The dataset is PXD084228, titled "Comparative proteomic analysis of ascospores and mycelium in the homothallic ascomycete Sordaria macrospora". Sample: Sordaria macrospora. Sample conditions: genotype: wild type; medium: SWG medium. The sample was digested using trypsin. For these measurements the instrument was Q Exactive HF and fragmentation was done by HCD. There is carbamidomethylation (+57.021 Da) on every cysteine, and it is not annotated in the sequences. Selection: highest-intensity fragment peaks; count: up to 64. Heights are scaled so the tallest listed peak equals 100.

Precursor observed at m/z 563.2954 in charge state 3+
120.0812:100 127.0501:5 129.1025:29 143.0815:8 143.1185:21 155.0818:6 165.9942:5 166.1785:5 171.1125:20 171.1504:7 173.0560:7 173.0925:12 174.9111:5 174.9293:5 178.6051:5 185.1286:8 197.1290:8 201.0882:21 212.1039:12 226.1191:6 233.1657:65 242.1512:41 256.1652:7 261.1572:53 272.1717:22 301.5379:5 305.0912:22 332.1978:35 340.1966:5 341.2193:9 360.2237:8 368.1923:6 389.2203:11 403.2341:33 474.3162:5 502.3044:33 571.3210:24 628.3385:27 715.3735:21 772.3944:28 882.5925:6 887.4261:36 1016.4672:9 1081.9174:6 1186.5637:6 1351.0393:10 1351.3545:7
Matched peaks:
120.0812  F immonium
233.1657  a2
261.1572  b2
242.1512  AAV internal
887.4261  y9
332.1978  b3
403.2341  b4
502.3044  b5
129.1025  y1-H2O
772.3944  y8
628.3385  y6
571.3210  y5
715.3735  y7
201.0882  AE internal
143.1185  AV-CO internal
171.1125  AV internal
212.1039  PN internal
173.0925  AE-CO internal
1016.4672  y10
341.2193  AAVV internal
360.2237  y3
143.0815  AA internal
185.1286  IA internal
256.1652  IAA internal
173.0560  N[Deamidated]G internal
368.1923  GPNV internal
155.0818  GP internal
1186.5637  y12
Candidate peptides:
1) FIAAVVAEN[Deamidated]GSGPNVNK (confidence 99%)
Modified residues: deamidation on N9
Elemental formula: C74H118N20O25
Calculated mass: 1686.8577 Da
Mass error: +3.9 ppm
Share of listed intensity explained: 82%
Cleavages seen: 11 of 16
Source protein: Profilin (SMACR_00958, A0A8S8ZRR2)
Protein positions: 46-62
Observed mass: 1686.864 Da
Order not shown by the fragments: F1-I2, V6-A7, P13-N14, V15-K17